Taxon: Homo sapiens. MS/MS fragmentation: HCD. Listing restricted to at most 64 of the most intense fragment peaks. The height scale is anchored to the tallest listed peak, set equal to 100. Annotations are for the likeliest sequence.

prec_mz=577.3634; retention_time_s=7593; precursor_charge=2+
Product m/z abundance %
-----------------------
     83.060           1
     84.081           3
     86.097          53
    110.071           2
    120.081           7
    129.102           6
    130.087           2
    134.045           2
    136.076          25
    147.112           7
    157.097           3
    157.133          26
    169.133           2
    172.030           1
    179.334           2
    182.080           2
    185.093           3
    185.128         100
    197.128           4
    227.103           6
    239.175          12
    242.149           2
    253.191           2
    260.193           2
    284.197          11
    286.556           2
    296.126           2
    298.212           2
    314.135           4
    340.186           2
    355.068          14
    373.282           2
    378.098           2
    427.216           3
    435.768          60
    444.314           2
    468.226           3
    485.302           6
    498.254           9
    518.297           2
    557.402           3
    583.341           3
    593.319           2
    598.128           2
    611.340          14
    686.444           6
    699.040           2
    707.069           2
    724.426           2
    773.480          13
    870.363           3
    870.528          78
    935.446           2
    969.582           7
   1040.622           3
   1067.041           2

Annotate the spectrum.
147.112 is y1 +K; 260.193 is y2 +L; 373.282 is y3 +L; 444.314 is y4 +A; 557.402 is y5 +L; 686.444 is y6 +E; 773.480 is y7 +S; 870.528 is y8 +P; 435.768 is y8^2+; 485.302 is y9^2+ +V; 1040.622 is y10 +A; 185.128 is b2 +LA; 284.197 is b3 +V; 129.102 is y1-18; 130.087 is y1-17; 157.133 is a2; 157.097 is int(PS-28); 169.133 is int(VP-28); 185.093 is int(PS); 197.128 is int(VP); 298.212 is int(LAL); 314.135 is int(PSE); 427.216 is int(PSEL); 498.254 is int(PSELA); 611.340 is int(PSELAL); 84.081 is Imm-K-17; 86.097 is Imm-L/I

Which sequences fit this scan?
{"LAVPSELALLK": "99%"}

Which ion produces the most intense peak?
m/z: 185.128 | Ion: b2 | Description: the first 2 residues (LA), charge 1+

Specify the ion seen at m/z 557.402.
m/z 557.402 is identified as y5, representing the last 5 residues (LALLK), charge 1+.

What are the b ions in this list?
b2 and b3.